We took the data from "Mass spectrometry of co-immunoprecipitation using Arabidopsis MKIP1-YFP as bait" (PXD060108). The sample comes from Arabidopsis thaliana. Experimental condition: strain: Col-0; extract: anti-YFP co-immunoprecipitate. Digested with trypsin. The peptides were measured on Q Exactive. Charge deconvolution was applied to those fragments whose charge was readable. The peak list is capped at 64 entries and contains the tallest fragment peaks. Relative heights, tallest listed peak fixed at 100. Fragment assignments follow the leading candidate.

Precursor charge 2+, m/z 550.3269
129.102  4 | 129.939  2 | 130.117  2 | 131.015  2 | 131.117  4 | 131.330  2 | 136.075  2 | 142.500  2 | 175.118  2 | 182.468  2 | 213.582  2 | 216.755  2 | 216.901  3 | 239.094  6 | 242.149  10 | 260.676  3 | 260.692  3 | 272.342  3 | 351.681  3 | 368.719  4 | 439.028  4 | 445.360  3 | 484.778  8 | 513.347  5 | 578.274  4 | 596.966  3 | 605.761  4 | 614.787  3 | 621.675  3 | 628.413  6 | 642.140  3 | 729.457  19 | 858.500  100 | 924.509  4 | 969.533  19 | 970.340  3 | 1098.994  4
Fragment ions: 175.118 = y(1), 628.413 = y(6), 729.457 = y(7), 858.500 = y(8), 242.149 = b(2), 969.533 = y(9)-NH3, 484.778 = y(9)-H2O^2
Sequence: IQETGAILVR
Conf.: very likely
Mods: none | Formula: C48H86N14O15 | Explained intensity: 64% | Bonds covered: 4 of 9 | Observed mass: 1098.639 Da